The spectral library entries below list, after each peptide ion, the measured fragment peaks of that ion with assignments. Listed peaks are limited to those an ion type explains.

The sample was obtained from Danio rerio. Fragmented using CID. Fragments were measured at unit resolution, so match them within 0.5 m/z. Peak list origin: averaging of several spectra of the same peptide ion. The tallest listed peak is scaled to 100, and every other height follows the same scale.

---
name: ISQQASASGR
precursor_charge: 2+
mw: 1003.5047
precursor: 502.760
peak_list:
- [232.2, 11, "y2"]
- [311.2, 19, "b3-H2O"]
- [319.2, 39, "y3"]
- [329.2, 7, "b3"]
- [390.2, 43, "y4"]
- [391.2, 12, "y4 13C"]
- [402.8, 28, "y8 2+"]
- [439.2, 7, "b4-H2O"]
- [446.4, 8, "y9 2+"]
- [457.2, 13, "b4"]
- [477.4, 94, "y5"]
- [478.4, 25, "y5 13C"]
- [493.8, 100, "precursor-H2O 2+"]
- [510.4, 11, "b5-H2O"]
- [528.4, 22, "b5"]
- [529.4, 7, "b5 13C"]
- [530.2, 7, "y6-H2O"]
- [548.4, 65, "y6"]
- [549.4, 20, "y6 13C"]
- [597.4, 10, "b6-H2O"]
- [615.4, 8, "b6"]
- [668.4, 8, "b7-H2O"]
- [676.4, 44, "y7"]
- [677.4, 25, "y7 13C"]
- [686.4, 12, "b7"]
- [755.4, 7, "b8-H2O"]
- [787.4, 7, "y8-NH3"]
- [804.4, 16, "y8"]
- [805.6, 8, "y8 13C"]
Posterior probability: 0.99

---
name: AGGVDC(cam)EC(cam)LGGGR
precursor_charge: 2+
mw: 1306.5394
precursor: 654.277
peak_list:
- [257.2, 22, "a4"]
- [289.2, 17, "y3"]
- [346.2, 93, "y4"]
- [382.2, 11, "b5-H2O"]
- [400.2, 27, "b5"]
- [459.4, 37, "y5"]
- [512.2, 16, "y9 2+"]
- [542.2, 11, "b6-H2O"]
- [618.8, 28, "y12 2+"]
- [619.4, 61, "y6"]
- [620.4, 21, "y6 13C"]
- [645.4, 29, "precursor-H2O 2+"]
- [689.4, 23, "b7"]
- [748.4, 49, "y7"]
- [749.4, 14, "y7 13C"]
- [849.4, 8, "b8"]
- [908.4, 79, "y8"]
- [909.4, 26, "y8 13C"]
- [944.4, 16, "b9-H2O"]
- [962.4, 26, "b9"]
- [1019.4, 10, "b10"]
- [1023.6, 100, "y9"]
- [1024.6, 42, "y9 13C"]
Posterior probability: 0.99

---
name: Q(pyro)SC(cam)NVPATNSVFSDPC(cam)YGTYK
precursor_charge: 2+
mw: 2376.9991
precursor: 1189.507
peak_list:
- [468.4, 8, "y4"]
- [473.2, 28, "b4"]
- [572.2, 88, "b5"]
- [740.4, 15, "b7"]
- [888.4, 53, "y7"]
- [889.4, 37, "y7 13C"]
- [904.4, 42, "y16 2+"]
- [1003.4, 28, "y8"]
- [1004.4, 19, "y8 13C"]
- [1090.4, 68, "y9"]
- [1091.4, 19, "y9 13C"]
- [1141.6, 11, "b11"]
- [1180.6, 100, "precursor-H2O 2+"]
- [1219.6, 7, "y10-H2O"]
- [1237.6, 74, "y10"]
- [1238.6, 27, "y10 13C"]
- [1336.6, 8, "y11"]
- [1375.6, 25, "b13"]
- [1423.8, 17, "y12"]
- [1490.6, 37, "b14"]
- [1491.6, 12, "b14 13C"]
- [1537.8, 40, "y13"]
- [1638.8, 23, "y14"]
- [1807.0, 77, "y16"]
- [1807.8, 54, "y16 13C"]
- [1910.8, 9, "b17"]
Posterior probability: 0.99